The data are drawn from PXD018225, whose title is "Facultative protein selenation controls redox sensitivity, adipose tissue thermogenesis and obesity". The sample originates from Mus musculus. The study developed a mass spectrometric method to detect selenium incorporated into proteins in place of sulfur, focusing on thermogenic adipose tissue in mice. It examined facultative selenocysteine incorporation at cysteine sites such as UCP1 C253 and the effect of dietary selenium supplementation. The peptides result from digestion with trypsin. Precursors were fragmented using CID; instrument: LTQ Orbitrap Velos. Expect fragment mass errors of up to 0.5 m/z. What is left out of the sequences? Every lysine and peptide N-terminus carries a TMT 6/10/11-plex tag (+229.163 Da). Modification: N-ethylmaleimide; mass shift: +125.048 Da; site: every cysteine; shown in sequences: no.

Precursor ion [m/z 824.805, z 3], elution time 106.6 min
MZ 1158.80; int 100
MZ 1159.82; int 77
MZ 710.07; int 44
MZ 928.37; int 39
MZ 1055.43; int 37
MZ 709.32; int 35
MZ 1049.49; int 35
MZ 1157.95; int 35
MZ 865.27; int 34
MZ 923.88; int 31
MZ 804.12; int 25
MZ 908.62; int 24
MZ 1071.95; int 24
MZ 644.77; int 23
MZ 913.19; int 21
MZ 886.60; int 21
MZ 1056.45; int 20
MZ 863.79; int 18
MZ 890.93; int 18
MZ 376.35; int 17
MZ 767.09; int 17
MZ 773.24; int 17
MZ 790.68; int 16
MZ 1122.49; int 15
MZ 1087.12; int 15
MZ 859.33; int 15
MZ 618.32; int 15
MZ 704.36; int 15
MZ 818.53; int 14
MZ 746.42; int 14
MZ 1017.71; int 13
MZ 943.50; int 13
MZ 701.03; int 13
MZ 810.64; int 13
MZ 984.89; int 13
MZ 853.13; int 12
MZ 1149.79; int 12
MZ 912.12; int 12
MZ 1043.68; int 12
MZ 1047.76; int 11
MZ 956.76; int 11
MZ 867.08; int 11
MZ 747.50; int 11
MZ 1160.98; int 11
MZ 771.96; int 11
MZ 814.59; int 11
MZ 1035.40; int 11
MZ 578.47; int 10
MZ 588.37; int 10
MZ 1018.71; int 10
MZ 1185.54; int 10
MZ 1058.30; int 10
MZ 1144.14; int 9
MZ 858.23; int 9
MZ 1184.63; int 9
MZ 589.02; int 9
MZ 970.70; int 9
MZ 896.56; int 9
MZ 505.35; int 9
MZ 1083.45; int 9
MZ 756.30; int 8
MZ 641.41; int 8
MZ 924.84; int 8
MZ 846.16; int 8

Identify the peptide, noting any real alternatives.
#1 ACQVALDEIKAELEK (confidence 99%)

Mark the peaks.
[(376.35, "y1 +K"), (505.35, "y2 +E"), (618.32, "y3 +L"), (818.53, "y5 +AE"), (709.32, "y8++ +EIK"), (767.09, "y9++ +D"), (859.33, "y11++ +AL"), (908.62, "y12++ +V"), (756.30, "b4"), (1055.43, "b7 +ALD"), (1184.63, "b8 +E"), (863.79, "b11++ +IKA"), (928.37, "b12++ +E"), (984.89, "b13++ +L"), (1049.49, "b14++ +E"), (1056.45, "b7 isotope")]

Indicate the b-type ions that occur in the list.
b4, b7, b8, b11, b12, b13 and b14.

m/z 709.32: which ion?
For m/z 709.32, the assignment is y8++: the last 8 residues (EIKAELEK), charge 2+.